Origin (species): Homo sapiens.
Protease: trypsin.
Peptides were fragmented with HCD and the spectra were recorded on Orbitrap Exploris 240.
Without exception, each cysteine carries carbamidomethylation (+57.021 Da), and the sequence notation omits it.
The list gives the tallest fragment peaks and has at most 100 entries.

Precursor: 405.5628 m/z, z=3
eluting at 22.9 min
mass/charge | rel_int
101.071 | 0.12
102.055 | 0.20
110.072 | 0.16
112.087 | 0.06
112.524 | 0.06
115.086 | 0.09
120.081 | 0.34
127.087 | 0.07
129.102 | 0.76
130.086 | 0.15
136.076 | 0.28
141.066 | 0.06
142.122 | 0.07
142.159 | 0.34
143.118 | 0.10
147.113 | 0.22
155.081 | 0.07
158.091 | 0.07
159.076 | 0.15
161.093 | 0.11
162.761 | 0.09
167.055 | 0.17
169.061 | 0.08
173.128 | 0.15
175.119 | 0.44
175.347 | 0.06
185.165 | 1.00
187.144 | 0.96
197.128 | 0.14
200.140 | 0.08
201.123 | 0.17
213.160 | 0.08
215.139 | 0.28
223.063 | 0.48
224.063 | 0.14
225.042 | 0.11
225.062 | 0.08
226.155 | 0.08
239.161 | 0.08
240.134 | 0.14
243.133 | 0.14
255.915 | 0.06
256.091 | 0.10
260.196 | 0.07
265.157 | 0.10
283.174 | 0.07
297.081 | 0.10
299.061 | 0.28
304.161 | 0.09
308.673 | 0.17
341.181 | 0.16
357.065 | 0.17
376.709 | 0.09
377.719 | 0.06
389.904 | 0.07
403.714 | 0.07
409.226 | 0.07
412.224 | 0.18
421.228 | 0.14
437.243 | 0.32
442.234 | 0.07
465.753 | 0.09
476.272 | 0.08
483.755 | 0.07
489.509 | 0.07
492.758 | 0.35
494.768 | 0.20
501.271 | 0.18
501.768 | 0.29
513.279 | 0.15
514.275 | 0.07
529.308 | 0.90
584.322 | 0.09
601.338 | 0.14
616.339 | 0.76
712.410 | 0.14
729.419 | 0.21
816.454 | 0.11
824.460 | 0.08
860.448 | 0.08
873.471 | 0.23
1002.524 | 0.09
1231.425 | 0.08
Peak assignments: 102.06 imm(E), 112.09 imm(R-NH3), 158.09 y1-NH3, 175.12 y1, 185.17 a2, 213.16 b2, 265.16 y4²⁺, 304.16 y2, 308.67 y5²⁺, 437.24 y8²⁺, 492.76 y9-H2O²⁺, 501.77 y9²⁺, 529.31 y4, 616.34 y5, 729.42 y6, 816.45 y7, 873.47 y8, 1002.52 y9
Candidates: {"VIEGSLSPKER": "high"}
Calculated mass: 1213.6667 Da | Precursor error: -0.1 ppm | Matched intensity: 36% | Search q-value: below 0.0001 | Protein: SURP and G-patch domain-containing protein 2 (SUGP2, Q8IX01) | Organism: Homo sapiens | Precursor neutral mass: 1213.667 Da | Stretches of unproven order: V1-I2, P8-K9